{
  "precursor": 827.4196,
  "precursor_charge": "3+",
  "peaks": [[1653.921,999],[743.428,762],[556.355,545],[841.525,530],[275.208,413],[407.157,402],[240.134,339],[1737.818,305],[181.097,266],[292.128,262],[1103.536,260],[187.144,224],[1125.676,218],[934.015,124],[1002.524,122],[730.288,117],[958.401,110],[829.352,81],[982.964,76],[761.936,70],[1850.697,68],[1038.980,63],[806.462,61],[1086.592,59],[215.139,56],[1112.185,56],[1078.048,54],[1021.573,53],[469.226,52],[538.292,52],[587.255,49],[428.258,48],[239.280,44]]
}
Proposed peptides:
- YQDAHDVEPALNRIDPEIEKK (fairly high)
Calculated monoisotopic mass: 2479.2343 Da
Mass error: +1.1 ppm
Intensity explained: 40%
Protein match: Methylmalonyl-CoA mutase, large subunit (mut, A0A060HUM7)
Species: Nitrososphaera viennensis
Measured neutral mass: 2479.237 Da
Order taken from the database: Y1-Q2, A4-D6, P9-D15, P16-E19
Ions assigned: [(275.208, "y2"), (743.428, "y6"), (761.936, "y13^2"), (292.128, "b2"), (407.157, "b3"), (730.288, "b6"), (829.352, "b7"), (958.401, "b8"), (1737.818, "b15"), (1103.536, "b19^2")]

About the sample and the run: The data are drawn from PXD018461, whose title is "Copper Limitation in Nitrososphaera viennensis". This sample is of Nitrososphaera viennensis EN76 origin. The sample: strain: EN76; material: cells; treatment: copper limitation (TETA chelator); time: 13 days; extract: TRIzol protein extract. Proteins were proteolysed with trypsin. Spectrometer: Q Exactive Plus. Multiply charged fragments may be listed at their singly charged m/z, since the data were charge-deconvoluted.